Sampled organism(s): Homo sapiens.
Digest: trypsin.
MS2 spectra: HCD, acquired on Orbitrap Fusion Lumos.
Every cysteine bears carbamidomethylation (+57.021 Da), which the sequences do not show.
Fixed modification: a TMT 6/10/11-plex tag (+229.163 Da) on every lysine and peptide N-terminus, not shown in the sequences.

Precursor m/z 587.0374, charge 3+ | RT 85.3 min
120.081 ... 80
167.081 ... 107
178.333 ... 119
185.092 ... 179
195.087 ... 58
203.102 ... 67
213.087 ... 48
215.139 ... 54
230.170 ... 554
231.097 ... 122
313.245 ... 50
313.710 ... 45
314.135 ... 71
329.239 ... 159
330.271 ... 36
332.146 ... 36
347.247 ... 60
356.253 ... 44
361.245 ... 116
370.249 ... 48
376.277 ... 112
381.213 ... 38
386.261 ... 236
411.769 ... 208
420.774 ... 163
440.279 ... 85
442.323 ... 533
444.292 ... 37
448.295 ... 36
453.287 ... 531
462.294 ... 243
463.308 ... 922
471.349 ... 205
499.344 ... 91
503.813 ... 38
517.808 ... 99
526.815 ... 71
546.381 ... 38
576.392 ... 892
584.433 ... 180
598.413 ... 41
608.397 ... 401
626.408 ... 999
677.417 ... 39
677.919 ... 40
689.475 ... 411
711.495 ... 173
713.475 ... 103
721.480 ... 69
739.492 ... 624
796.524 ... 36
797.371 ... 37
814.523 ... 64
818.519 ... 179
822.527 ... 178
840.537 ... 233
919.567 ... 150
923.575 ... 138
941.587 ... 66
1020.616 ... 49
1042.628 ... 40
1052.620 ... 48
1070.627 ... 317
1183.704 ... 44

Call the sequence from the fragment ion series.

Precursor neutral mass is 1758.090 Da (m/z 587.0374, charge state 3+).

Beginning at water plus a proton (19.018), read the y ions from the C-terminus:
y2 463.308: +444.290 = possibly K(+229.16) + S (order not shown)
y3 576.392: +113.084 = L/I
y4 689.475: +113.083 = L/I
y5 818.519: +129.044 = E
y6 919.567: +101.048 = T
y7 1020.616: +101.049 = T
Difference between MH+ and the last y ion: 738.48 = a gap that this step does not resolve

b ladder from the N-terminus, baseline proton = 1.007:
b1 329.239: +328.232 = V with the terminal +229.16
b2 442.323: +113.084 = L/I
b4 626.408: +184.085 = possibly P + S (order not shown)
b5 739.492: +113.084 = L/I
b6 840.537: +101.045 = T
b7 941.587: +101.050 = T
b8 1070.627: +129.040 = E
b9 1183.704: +113.077 = L/I
What remains between the final b ion and the whole peptide (MH+, less water)? 557.38 = a gap that this step does not resolve

Putting the steps together: VL[gap 184.085]LTTELL[gap 444.290]. This is not a full sequence. Leu and Ile weigh the same, so both are written L.

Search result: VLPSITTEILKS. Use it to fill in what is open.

184.085 Da is PS, whose residues add up to 184.085.
444.290 Da is K(+229.16)S, whose residues add up to 444.290.
Calculated mass 1758.091 Da; observed 1758.090 Da.

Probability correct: 99%
Peak labels: 463.308 is y2+, 576.392 is y3+, 689.475 is y4+, 818.519 is y5+, 919.567 is y6+, 1020.616 is y7+, 329.239 is b1+, 442.323 is b2+, 626.408 is b4+, 739.492 is b5+, 840.537 is b6+, 941.587 is b7+, 1070.627 is b8+, 1183.704 is b9+, 608.397 is b4-H2O+, 721.480 is b5-H2O+, 822.527 is b6-H2O+, 923.575 is b7-H2O+, 1052.620 is b8-H2O+, 598.413 is a4+, 711.495 is a5+, 1042.628 is a8+, 167.081 is internal PS-H2O, 185.092 is internal PS, 203.102 is internal TT, 213.087 is internal TE-H2O, 215.139 is internal IT, 231.097 is internal TE, 314.135 is internal TTE-H2O, 332.146 is internal TTE, 471.349 is internal LK, 584.433 is internal ILK, 713.475 is internal EILK, 230.170 is intact tag